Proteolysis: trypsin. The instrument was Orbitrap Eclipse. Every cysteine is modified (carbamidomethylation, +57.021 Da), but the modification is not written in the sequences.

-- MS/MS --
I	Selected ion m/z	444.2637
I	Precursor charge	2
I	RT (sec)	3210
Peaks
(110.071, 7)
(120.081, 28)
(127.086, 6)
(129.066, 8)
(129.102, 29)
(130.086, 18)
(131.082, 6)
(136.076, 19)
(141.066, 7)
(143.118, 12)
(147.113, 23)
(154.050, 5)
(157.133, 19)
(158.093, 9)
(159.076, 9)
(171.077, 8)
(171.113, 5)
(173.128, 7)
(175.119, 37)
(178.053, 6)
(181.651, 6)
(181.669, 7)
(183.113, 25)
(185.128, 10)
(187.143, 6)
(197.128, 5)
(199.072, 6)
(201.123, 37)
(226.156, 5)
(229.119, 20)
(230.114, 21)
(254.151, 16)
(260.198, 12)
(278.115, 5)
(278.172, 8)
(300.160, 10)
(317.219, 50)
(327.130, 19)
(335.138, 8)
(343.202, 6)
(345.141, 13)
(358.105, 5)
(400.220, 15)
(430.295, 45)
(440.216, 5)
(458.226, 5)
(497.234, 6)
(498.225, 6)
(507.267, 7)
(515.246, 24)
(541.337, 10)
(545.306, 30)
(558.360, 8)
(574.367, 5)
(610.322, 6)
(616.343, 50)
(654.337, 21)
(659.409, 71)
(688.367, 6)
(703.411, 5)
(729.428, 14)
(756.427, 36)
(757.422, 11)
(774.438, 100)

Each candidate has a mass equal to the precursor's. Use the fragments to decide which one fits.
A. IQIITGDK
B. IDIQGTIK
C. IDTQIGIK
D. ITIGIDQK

Option: C; peptide: IDTQIGIK.

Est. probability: 99%
Peak identities: y1-H2O 129.102; y1-NH3 130.086; IG-CO internal 143.118; y1 147.113; IG internal 171.113; a2 201.123; b2 229.119; TQ internal 230.114; y2 260.198; y3 317.219; DTQ-H2O internal 327.130; DTQ internal 345.141; TQIG internal 400.220; b4-H2O 440.216; b4 458.226; y5-NH3 541.337; y5 558.360; b6-H2O 610.322; y6 659.409; y7-H2O 756.427; y7 774.438